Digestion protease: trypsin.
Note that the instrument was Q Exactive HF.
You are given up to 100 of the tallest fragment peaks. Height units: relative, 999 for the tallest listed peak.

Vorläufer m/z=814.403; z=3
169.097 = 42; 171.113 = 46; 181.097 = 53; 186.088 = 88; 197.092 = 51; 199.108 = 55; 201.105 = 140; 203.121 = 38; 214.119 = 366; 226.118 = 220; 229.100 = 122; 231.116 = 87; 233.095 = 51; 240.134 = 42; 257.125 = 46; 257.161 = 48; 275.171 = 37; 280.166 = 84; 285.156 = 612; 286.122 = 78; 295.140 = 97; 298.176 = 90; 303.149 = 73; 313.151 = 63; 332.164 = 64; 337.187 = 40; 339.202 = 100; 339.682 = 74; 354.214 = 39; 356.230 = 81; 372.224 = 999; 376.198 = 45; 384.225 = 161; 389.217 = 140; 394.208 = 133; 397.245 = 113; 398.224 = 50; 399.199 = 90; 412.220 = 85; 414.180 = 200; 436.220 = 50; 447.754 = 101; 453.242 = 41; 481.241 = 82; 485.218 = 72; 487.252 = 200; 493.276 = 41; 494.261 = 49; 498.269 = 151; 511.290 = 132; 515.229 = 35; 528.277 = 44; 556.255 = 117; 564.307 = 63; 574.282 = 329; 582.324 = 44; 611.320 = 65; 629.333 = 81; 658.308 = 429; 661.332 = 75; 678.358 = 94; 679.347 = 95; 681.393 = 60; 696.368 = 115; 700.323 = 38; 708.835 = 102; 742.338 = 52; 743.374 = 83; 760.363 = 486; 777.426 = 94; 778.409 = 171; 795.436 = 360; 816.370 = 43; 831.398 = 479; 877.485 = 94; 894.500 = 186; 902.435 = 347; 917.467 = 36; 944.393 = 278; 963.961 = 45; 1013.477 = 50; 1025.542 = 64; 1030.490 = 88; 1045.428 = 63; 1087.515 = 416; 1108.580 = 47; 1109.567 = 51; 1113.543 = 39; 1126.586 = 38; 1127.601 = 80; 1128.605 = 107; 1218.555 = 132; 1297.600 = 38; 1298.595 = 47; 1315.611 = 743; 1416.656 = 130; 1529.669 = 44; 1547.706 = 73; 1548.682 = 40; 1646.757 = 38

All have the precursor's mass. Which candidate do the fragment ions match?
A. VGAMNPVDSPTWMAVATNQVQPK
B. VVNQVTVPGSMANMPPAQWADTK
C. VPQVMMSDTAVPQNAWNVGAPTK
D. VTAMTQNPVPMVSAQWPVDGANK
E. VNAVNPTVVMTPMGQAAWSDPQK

Result: E, VNAVNPTVVMTPMGQAAWSDPQK.

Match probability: 99%
Fragment ions: y3 372.224; y12 1315.611; b3 285.156; y6 760.363; y7 831.398; y12++ 658.308; y10 1087.515; b2 214.119; b8 795.436; y8 902.435; y5 574.282; internal-PQ 226.118; internal-PMGQ 414.180; y4 487.252; b9 894.500; b8-NH3 778.409; b4 384.225; b5 498.269; internal-PM-CO 201.105; y11 1218.555; y13 1416.656; internal-PM 229.100; internal-PMGQAA 556.255; b7 696.368; internal-PTVV 397.245; y13++ 708.835; internal-NPT-H2O 295.140; b7-NH3 679.347; b8-H2O 777.426; b7-H2O 678.358; b9-NH3 877.485; internal-NAVN 399.199; internal-PTV 298.176; internal-NA 186.088; y9 1030.490; internal-VM 231.116; internal-VNPT 412.220; internal-PTV-H2O 280.166; b5-NH3 481.241; a4 356.230; internal-PTVVMT 629.333; internal-PMG 286.122; y14 1547.706; internal-PMGQA 485.218; internal-VMT 332.164; b10 1025.542; internal-NPT 313.151; internal-PT 199.108; internal-PT-H2O 181.097; b2-NH3 197.092; internal-MT 233.095; b11-NH3 1109.567; y9-NH3 1013.477; a3 257.161; b11-H2O 1108.580; y12-NH3 1298.595; internal-GQA 257.125; internal-AV 171.113; y18-NH3++ 963.961; y3-H2O 354.214; b11 1126.586; y15 1646.757; y13-NH3++ 700.323; y12-H2O 1297.600; internal-VM-CO 203.121; y2 275.171